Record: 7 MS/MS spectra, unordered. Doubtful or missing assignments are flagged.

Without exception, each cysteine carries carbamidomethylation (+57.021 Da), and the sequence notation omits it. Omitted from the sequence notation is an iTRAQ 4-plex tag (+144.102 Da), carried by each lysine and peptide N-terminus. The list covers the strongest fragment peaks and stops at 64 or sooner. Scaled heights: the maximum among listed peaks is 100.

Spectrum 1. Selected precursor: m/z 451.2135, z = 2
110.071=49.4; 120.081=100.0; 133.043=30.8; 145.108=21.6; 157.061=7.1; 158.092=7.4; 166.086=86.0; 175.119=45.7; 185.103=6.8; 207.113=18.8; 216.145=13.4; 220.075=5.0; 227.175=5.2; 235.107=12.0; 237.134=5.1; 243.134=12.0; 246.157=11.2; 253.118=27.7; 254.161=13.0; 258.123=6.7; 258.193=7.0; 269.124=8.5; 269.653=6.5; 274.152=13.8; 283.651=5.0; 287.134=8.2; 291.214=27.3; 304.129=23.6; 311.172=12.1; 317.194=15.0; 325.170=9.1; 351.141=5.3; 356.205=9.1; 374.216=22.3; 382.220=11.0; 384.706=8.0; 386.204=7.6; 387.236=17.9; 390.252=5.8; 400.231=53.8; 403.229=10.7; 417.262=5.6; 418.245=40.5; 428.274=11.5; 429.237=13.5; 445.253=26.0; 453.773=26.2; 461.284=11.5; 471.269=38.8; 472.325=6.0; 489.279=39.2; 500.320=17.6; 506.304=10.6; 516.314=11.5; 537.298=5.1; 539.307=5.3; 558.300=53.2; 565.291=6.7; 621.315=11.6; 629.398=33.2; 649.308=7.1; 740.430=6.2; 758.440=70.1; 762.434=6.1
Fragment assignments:
166.086 y1
253.118 y2
216.145 b1
317.194 b2
418.245 b3
489.279 b4
649.308 b5
235.107 y2-H2O
400.231 b3-H2O
471.269 b4-H2O
461.284 a4
621.315 a5
120.081 imm(F)
133.043 imm(C(cam))
145.108 cleaved tag
Likeliest peptide: ATTACSF
Confidence in the match: confident
Formula: C35[13C]3H60N9[15N]O13S; Calculated mass: 900.4133 Da; Stretches of unproven order: none

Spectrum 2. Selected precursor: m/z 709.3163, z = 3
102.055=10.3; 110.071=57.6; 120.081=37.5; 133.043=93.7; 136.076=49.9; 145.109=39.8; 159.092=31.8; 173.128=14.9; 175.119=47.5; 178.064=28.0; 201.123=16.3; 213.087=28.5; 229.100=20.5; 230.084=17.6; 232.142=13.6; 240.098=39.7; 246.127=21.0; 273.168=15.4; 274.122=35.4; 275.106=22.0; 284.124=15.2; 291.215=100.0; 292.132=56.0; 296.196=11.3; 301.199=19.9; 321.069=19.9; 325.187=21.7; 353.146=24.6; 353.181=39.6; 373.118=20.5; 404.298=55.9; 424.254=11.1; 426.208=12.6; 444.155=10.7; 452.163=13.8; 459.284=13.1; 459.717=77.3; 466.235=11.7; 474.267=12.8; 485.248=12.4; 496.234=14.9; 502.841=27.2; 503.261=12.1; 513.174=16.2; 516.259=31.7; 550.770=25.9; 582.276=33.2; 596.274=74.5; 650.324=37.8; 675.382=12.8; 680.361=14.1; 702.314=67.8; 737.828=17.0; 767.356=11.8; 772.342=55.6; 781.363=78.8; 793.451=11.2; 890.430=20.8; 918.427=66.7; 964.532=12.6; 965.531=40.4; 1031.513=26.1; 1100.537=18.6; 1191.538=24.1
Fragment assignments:
292.132 y2
452.163 y3
273.168 b1
503.261 b3
650.324 b4
781.363 b5
918.427 b6
459.717 b6(2+)
1031.513 b7
516.259 b7(2+)
1191.538 b8
596.274 b8(2+)
702.314 b10(2+)
737.828 b11(2+)
274.122 y2-H2O
485.248 b3-H2O
772.342 b12-H2O(2+)
890.430 a6
284.124 internal PDA
373.118 internal CPD
444.155 internal CPDA
102.055 imm(E)
110.071 imm(H)
120.081 imm(F)
133.043 imm(C(cam))
145.109 cleaved tag
Likeliest peptide: QETFMHLCPDASLCCL
Confidence in the match: confident
Formula: C86[13C]3H140N23[15N]O28S4; Calculated mass: 2124.9223 Da; Stretches of unproven order: E2-T3, P9-D10, S12-L13, C15-L16

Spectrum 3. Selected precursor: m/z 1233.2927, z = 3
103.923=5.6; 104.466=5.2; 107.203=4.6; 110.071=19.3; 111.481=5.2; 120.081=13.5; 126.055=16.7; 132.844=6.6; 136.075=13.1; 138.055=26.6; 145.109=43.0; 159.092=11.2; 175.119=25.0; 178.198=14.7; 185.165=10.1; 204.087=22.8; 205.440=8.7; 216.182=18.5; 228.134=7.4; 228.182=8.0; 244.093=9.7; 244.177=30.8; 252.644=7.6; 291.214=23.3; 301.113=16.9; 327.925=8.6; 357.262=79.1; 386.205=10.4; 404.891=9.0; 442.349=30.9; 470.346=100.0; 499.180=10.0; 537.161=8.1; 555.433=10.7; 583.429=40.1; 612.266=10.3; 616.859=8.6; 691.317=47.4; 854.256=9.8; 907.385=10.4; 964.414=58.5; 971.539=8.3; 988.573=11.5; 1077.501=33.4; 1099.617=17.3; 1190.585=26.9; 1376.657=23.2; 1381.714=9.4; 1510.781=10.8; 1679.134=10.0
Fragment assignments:
175.119 y1
691.317 y5
907.385 y7
964.414 y8
1077.501 y9
1190.585 y10
1376.657 y11
244.177 b1
357.262 b2
470.346 b3
583.429 b4
1099.617 b9
386.205 y3-NH3
216.182 a1
442.349 a3
555.433 a4
244.093 internal DQ
301.113 internal DGQ
110.071 imm(H)
159.092 imm(W)
145.109 cleaved tag
Likeliest peptide: VLLLSEDGQILAEADGLSTNHWLIGTDQCVER via the M+1 peak
Confidence in the match: fairly confident
Formula: C157[13C]3H258N43[15N]O54S; Calculated mass: 3695.8587 Da; Stretches of unproven order: S5-Q9, I10-H21, T26-D27, Q28-E31

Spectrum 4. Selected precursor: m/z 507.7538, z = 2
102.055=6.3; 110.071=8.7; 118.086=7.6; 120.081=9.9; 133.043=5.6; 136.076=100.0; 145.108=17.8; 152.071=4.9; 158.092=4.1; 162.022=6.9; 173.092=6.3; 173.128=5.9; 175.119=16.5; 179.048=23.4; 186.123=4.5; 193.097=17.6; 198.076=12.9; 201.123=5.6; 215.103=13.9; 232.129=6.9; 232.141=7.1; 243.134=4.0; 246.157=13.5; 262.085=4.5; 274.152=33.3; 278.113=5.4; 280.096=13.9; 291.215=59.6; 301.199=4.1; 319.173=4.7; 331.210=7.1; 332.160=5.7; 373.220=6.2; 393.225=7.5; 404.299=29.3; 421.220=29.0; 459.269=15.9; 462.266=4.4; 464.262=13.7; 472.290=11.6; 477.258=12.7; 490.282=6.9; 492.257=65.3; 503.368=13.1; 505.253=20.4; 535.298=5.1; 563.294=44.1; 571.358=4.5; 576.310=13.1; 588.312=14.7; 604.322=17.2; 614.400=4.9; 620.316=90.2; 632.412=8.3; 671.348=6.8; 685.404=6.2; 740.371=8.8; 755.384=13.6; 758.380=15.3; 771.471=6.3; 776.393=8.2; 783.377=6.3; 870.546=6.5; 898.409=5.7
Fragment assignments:
118.086 y1
232.129 y2
274.152 b1
421.220 b2
492.257 b3
563.294 b4
620.316 b5
783.377 b6
215.103 y2-NH3
246.157 a1
393.225 a2
464.262 a3
535.298 a4
755.384 a6
278.113 internal YN
102.055 imm(E)
120.081 imm(F)
136.076 imm(Y)
145.108 cleaved tag
Likeliest peptide: EFAAGYNV
Confidence in the match: confident
Formula: C44[13C]3H67N10[15N]O14; Calculated mass: 1013.4940 Da; Stretches of unproven order: none

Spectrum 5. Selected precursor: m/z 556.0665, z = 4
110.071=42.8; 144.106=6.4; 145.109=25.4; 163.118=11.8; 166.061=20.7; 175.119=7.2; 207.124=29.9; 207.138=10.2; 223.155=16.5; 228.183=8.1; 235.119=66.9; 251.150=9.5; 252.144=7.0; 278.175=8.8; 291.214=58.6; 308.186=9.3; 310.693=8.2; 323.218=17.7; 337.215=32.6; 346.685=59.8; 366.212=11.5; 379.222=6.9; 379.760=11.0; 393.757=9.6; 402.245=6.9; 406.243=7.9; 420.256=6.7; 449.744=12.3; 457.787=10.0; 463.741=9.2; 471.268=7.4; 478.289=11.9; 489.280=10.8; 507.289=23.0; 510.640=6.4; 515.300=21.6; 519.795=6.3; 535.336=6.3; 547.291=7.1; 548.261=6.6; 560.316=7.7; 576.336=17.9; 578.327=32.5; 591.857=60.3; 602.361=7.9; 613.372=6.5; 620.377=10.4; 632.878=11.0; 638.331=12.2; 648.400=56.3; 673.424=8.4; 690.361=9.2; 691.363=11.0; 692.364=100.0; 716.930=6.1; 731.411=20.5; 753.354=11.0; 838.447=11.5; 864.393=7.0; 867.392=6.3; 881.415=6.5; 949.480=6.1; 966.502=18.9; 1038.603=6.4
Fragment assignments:
291.214 y1
420.256 y2
578.327 y4
591.857 y9(2+)
648.400 y10(2+)
716.930 y11(2+)
478.289 y11(3+)
510.640 y12(3+)
692.364 b3
346.685 b3(2+)
463.741 b5(2+)
402.245 y2-H2O
560.316 b2-NH3
207.124 internal PH-CO
223.155 internal HI-CO
235.119 internal PH
251.150 internal HI
379.222 internal HR[Dimethyl]G
110.071 imm(H)
145.109 cleaved tag
Likeliest peptide: KCDPHIGLLHR[Dimethyl]GTEK
Confidence in the match: leaning

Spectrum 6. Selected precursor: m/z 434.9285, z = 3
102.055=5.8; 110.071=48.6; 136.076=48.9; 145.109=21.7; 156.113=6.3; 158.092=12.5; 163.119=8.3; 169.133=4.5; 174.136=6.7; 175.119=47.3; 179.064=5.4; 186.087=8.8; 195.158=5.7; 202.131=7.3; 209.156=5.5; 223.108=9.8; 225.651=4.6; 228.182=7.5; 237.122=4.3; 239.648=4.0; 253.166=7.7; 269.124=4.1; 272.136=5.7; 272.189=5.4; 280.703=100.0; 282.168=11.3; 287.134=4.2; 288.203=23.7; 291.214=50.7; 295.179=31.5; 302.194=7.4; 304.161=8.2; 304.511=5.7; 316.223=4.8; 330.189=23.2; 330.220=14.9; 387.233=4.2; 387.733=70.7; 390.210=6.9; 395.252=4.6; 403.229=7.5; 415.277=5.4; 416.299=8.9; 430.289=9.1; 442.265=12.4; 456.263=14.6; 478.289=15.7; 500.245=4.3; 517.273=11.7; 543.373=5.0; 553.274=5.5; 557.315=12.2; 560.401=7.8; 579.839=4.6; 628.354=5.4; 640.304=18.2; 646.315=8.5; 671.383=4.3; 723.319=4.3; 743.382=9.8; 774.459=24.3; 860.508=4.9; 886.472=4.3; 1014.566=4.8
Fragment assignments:
291.214 y1
560.401 y3
280.703 y3(2+)
860.508 y6
202.131 b1
330.189 b2
557.315 b4
628.354 b5
743.382 b6
430.289 y2-NH3
543.373 y3-NH3
272.189 y3-NH3(2+)
478.289 y7-H2O(2+)
174.136 a1
302.194 a2
415.277 a3
145.109 cleaved tag
Likeliest peptide: GQLNADLRK
Confidence in the match: confident
Formula: C50[13C]6H99N17[15N]2O16; Calculated mass: 1301.7659 Da; Stretches of unproven order: L7-R8

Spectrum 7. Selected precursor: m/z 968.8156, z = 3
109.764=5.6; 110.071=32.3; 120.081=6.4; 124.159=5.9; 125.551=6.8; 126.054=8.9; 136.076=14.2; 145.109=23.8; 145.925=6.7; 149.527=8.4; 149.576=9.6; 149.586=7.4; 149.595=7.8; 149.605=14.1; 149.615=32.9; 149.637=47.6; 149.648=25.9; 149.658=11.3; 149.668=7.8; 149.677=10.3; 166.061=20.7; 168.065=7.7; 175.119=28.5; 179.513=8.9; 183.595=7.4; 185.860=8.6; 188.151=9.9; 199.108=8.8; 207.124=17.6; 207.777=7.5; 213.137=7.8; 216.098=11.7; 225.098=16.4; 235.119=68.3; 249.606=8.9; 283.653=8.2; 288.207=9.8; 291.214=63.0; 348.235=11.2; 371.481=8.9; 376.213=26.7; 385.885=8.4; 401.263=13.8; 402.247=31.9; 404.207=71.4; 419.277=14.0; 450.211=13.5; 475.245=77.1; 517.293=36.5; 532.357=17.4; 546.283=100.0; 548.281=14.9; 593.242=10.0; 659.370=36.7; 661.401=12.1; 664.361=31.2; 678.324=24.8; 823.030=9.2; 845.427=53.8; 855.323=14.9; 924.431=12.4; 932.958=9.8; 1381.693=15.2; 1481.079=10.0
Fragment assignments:
291.214 y1
419.277 y2
532.357 y3
661.401 y4
1381.693 y10
404.207 b3
475.245 b4
546.283 b5
659.370 b6
845.427 b8
401.263 y2-H2O
402.247 y2-NH3
188.151 a1
376.213 a3
207.124 internal PH-CO
216.098 internal SQ
225.098 internal HS
235.119 internal PH
450.211 internal PHSQ
593.242 internal PNSMY
678.324 internal PHSQLD
110.071 imm(H)
136.076 imm(Y)
145.109 cleaved tag
Likeliest peptide: AGMAAIADPHSQLDPNSMYQELQK via the M+1 peak
Confidence in the match: fairly confident
Formula: C119[13C]6H199N33[15N]2O40S2; Calculated mass: 2902.4197 Da; Stretches of unproven order: A1-M3, A7-D8, P9-D14, P15-Q20

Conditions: Organism: Mus musculus. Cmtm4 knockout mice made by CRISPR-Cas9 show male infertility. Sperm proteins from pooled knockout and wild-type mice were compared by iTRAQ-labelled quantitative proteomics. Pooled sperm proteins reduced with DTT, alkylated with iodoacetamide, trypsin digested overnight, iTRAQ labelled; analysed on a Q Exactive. Recorded for this sample: material: sperm; itraq mix: Cmtm4 knockout and wild type. The protease used was trypsin. Instrument = Q Exactive.